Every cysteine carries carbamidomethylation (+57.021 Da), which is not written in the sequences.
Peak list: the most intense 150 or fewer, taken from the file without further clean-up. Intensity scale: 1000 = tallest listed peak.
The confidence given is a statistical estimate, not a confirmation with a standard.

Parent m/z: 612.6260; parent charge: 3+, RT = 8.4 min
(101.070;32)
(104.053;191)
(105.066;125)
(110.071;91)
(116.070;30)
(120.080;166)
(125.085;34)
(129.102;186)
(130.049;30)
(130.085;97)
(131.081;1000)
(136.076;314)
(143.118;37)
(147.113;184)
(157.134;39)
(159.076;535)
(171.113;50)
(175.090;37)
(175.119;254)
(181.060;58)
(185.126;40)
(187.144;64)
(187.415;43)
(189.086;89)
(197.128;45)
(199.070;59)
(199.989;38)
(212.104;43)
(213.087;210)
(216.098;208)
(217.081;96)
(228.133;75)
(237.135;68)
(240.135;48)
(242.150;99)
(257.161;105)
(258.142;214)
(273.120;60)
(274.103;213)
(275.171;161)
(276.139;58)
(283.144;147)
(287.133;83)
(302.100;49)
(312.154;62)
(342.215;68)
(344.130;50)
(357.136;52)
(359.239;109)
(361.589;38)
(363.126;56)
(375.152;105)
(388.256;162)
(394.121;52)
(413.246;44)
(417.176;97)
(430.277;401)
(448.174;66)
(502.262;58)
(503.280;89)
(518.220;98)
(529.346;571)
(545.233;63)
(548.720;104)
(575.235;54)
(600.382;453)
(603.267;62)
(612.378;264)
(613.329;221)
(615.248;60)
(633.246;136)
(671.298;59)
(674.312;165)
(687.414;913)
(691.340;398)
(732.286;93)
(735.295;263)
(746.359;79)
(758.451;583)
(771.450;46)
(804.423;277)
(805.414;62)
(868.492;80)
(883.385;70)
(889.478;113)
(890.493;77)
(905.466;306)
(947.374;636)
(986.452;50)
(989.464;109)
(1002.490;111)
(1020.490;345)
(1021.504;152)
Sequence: SQM(ox)KEDPDMASAVAAIR 99%
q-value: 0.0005 | Precursor neutral mass: 1834.856 Da
Peak annotations:
101.070	immonium Q
104.053	immonium M
175.119	y1
199.070	b2-NH3
216.098	b2
240.135	internal-SAV-H2O
242.150	internal-AVA
258.142	internal-SAV
342.215	y3-NH3
344.130	internal-PDM
359.239	y3
413.246	y4-NH3
430.277	y4
529.346	y5
575.235	b10²⁺
600.382	y6
671.298	b6-CH4SO
687.414	y7
735.295	b6
758.451	y8
883.385	b8-CH4SO
947.374	b8

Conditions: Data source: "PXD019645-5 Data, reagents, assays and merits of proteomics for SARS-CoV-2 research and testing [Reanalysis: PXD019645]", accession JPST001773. For digestion, trypsin was used. Which instrument? Orbitrap Fusion Lumos.